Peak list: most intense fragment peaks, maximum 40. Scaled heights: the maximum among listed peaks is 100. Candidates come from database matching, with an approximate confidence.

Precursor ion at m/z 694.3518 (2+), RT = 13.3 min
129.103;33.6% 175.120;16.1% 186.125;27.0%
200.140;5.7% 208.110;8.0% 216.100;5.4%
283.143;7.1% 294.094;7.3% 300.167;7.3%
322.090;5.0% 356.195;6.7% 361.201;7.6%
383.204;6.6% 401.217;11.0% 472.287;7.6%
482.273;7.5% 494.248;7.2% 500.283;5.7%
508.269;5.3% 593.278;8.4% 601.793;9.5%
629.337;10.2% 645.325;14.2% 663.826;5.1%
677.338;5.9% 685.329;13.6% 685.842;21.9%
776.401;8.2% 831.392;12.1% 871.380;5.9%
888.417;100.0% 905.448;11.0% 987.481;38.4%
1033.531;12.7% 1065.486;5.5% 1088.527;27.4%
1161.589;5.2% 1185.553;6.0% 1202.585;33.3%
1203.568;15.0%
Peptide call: GKNTVGGEHFWR - firm
Monoisotopic mass: 1386.6793 Da
Precursor error: +7.0 ppm
Share of listed intensity explained: 72%
Backbone bonds with an ion: 9 of 11
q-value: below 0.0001
From protein: Bacterial extracellular solute-binding protein, family 5, conserved site (DEACI_0594, A0A8S0W1U8)
Protein positions: 211-222
Precursor neutral mass: 1386.689 Da
Ions assigned:
  175.120 y1
  186.125 b2
  216.100 int. NT
  283.143 b3-NH3
  300.167 b3
  361.201 y2
  383.204 b4-H2O
  401.217 b4
  472.287 a5
  482.273 b5-H2O
  494.248 y8^2
  500.283 b5
  508.269 y3
  593.278 y10-NH3^2
  601.793 y10^2
  645.325 y4
  685.842 precursor-NH3^2
  831.392 y6
  871.380 y7-NH3
  888.417 y7
  987.481 y8
  1088.527 y9
  1185.553 y10-NH3
  1202.585 y10

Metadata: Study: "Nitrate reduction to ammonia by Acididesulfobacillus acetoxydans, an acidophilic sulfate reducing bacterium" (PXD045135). In terms of species, the sample is from Acididesulfobacillus acetoxydans. The sample: strain: DSM 29876; material: cells; medium: anoxic basal medium with glycerol and yeast extract; time: mid-exponential phase; treatment: nitrate as electron acceptor (20 mM nitrate). For digestion, trypsin was used. MS/MS on Orbitrap Exploris 480, fragmentation by HCD.